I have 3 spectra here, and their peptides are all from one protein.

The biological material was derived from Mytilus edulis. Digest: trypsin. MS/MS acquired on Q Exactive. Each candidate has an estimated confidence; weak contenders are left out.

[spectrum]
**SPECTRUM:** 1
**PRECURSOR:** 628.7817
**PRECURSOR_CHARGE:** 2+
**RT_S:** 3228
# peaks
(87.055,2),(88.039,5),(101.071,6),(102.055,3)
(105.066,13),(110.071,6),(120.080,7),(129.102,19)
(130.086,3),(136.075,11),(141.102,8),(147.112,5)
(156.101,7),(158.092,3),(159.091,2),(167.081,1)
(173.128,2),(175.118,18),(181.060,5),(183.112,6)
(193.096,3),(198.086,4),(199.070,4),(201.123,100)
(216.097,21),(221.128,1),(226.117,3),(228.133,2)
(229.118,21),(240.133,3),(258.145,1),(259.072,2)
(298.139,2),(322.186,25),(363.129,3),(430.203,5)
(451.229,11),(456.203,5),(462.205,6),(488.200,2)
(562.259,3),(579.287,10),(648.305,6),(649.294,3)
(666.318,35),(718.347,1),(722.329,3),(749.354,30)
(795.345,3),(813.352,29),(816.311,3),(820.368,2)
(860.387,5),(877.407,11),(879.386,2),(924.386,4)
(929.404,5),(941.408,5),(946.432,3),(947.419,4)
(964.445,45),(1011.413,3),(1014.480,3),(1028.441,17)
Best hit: DISQM[Oxidation]SQEFR
How sure: near certain, 99%
Marked peaks:
- 88.039: a1
- 101.071: Imm-Q
- 102.055: Imm-E
- 120.080: Imm-F
- 158.092: y1-NH3
- 175.118: y1
- 198.086: internal-SQ-H2O
- 201.123: a2
- 216.097: internal-SQ
- 229.118: b2
- 298.139: b3-H2O
- 322.186: y2
- 363.129: internal-SQM[Oxidation]
- 451.229: y3
- 462.205: y7-H2O++
- 562.259: y4-NH3
- 579.287: y4
- 648.305: y5-H2O
- 649.294: y5-NH3
- 666.318: y5
- 749.354: y6-CH4SO
- 795.345: y6-H2O
- 813.352: y6
- 877.407: y7-CH4SO
- 924.386: y7-NH3
- 941.408: y7
- 964.445: y8-CH4SO
- 1011.413: y8-NH3
- 1028.441: y8

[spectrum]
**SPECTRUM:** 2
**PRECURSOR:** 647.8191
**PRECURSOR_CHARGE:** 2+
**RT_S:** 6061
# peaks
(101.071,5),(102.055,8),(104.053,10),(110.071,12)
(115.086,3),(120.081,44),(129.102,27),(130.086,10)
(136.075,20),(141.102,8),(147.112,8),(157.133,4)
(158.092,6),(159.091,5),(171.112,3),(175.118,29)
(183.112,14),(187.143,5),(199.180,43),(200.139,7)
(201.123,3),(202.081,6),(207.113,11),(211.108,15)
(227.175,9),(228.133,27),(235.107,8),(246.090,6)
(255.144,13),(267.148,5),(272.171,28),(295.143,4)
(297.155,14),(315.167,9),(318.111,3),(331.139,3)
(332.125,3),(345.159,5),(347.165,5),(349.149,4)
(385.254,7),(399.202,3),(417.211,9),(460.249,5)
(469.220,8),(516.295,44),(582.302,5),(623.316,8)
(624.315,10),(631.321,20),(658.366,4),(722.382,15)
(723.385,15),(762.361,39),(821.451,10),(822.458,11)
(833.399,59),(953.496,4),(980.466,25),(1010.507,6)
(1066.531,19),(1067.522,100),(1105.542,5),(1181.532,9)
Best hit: LNSFAMDMIPR
How sure: near certain, 99%
Marked peaks:
- 104.053: Imm-M
- 120.081: Imm-F
- 158.092: y1-NH3
- 175.118: y1
- 200.139: a2
- 202.081: internal-NS
- 207.113: internal-SF-CO
- 211.108: b2-NH3
- 228.133: b2
- 235.107: internal-SF
- 255.144: y2-NH3
- 272.171: y2
- 297.155: b3-H2O
- 315.167: b3
- 318.111: internal-AMD
- 331.139: internal-NSF-H2O
- 349.149: internal-NSF
- 385.254: y3
- 516.295: y4
- 631.321: y5
- 762.361: y6
- 833.399: y7
- 980.466: y8
- 1181.532: y10

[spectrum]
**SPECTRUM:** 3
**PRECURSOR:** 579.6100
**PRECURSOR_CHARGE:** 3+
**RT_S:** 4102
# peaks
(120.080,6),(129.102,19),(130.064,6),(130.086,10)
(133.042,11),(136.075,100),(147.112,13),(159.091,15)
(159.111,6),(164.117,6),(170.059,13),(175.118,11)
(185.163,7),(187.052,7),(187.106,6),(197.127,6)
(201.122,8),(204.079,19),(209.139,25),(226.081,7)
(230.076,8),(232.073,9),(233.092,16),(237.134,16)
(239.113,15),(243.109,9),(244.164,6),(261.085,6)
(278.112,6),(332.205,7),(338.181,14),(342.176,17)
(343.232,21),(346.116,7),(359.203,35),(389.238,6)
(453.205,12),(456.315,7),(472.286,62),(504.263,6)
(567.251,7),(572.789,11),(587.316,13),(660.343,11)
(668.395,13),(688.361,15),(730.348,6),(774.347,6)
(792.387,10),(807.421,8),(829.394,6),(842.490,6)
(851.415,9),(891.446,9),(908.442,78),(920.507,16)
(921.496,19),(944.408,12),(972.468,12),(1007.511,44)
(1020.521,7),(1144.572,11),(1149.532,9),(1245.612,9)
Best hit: YNDVTHVGYTDLPSR
How sure: near certain, 99%
Marked peaks:
- 136.075: Imm-Y
- 175.118: y1
- 201.122: internal-VT
- 209.139: internal-HV-CO
- 230.076: internal-ND
- 237.134: internal-HV
- 239.113: internal-TH
- 261.085: b2-NH3
- 278.112: b2
- 338.181: internal-VTH
- 342.176: y3-NH3
- 359.203: y3
- 453.205: internal-DVTH
- 472.286: y4
- 504.263: y9++
- 567.251: b10-NH3++
- 572.789: y10++
- 587.316: y5
- 688.361: y6
- 851.415: y7
- 908.442: y8
- 1007.511: y9
- 1144.572: y10
- 1245.612: y11

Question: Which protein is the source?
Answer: proton-translocating NAD(P)(+) transhydrogenase (MEDL_67660, A0A8S3VMN0).

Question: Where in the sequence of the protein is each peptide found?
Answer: LNSFAMDMIPR (161-171), DISQMSQEFR (280-289), YNDVTHVGYTDLPSR (357-371).

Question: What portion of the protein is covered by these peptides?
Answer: The peptides cover 36 of the 665 residues, i.e. 5%.